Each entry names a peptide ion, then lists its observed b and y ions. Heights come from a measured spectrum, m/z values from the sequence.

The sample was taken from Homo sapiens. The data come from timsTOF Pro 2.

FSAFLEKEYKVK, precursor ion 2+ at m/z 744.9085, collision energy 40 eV
246.181[47.7] = y2
306.145[48.4] = b3
374.276[52.3] = y3
453.213[61.4] = b4
537.340[45.8] = y4
666.382[100.0] = y5
695.340[7.8] = b6
794.477[60.8] = y6
923.520[43.8] = y7
952.477[43.1] = b8
1036.604[48.4] = y8
1115.541[22.2] = b9
1183.672[37.9] = y9
1243.636[30.1] = b10
1254.709[26.8] = y10
1341.741[6.5] = y11
1342.704[56.9] = b11

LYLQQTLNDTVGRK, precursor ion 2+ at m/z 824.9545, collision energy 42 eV
277.155[72.9] = b2
360.235[93.2] = y3
390.239[15.3] = b3
459.304[65.2] = y4
518.297[26.3] = b4
560.352[65.2] = y5
646.356[58.5] = b5
675.378[95.8] = y6
747.404[40.7] = b6
789.421[50.8] = y7
860.488[53.4] = b7
902.505[100.0] = y8
1003.553[32.2] = y9
1131.612[77.1] = y10
1259.670[36.5] = y11
1372.754[57.6] = y12

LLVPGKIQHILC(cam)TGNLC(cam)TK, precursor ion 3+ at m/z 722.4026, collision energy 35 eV
227.175[16.9] = b2
248.160[25.9] = y2
326.244[34.9] = b3
550.353[33.7] = b10++
658.826[48.2] = y11++
686.910[35.3] = b12++
692.340[25.9] = y6
779.397[10.6] = y13++
793.387[10.2] = y7
843.445[9.4] = y14++
871.956[20.0] = y15++
920.482[100.0] = y16++
953.418[47.5] = y8
970.016[29.8] = y17++
986.615[21.6] = b9
1010.048[3.5] = b18++
1026.558[23.1] = y18++
1066.502[32.9] = y9
1557.788[3.9] = y13